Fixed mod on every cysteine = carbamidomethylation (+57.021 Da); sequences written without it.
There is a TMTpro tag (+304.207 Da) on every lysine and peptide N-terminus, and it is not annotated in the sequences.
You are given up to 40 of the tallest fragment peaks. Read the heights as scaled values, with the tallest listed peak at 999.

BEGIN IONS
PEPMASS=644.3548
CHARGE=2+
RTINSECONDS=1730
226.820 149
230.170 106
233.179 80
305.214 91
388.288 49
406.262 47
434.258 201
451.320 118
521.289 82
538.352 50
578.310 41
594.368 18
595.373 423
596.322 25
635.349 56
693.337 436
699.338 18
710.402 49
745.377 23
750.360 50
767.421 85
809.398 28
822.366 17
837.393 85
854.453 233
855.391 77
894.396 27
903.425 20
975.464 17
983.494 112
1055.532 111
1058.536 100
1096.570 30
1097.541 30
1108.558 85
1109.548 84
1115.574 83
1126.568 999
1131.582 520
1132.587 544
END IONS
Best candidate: ESGDGSK 0.99
PTMs: only the fixed ones
Chemical formula: C41[13C]14H92N10[15N]4O20
Monoisotopic mass: 1286.6963 Da
Precursor error: -1.0 ppm
Cleavages seen: 6 of 6
Protein match: (2Fe-2S) ferredoxin domain-containing protein (Bd0550, Q6MQC5)
Location: 48-54
Peak assignments: 305.214: cleaved tag, 406.262: a1, 434.258: b1, 451.320: y1, 521.289: b2, 538.352: y2, 578.310: b3, 595.373: y3, 635.349: parent-H2O++, 693.337: b4, 710.402: y4, 750.360: b5, 767.421: y5, 809.398: a6, 837.393: b6, 854.453: y6

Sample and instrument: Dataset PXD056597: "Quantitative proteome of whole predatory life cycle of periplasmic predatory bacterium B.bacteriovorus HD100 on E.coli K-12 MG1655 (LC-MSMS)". This sample is of Bdellovibrio bacteriovorus HD100 origin. The sample: strain: HD100 and K-12 MG1655; material: cell pellet; genotype: wild type; medium: Ca/HEPES buffer. enzyme=trypsin. Instrument: Orbitrap Fusion Lumos.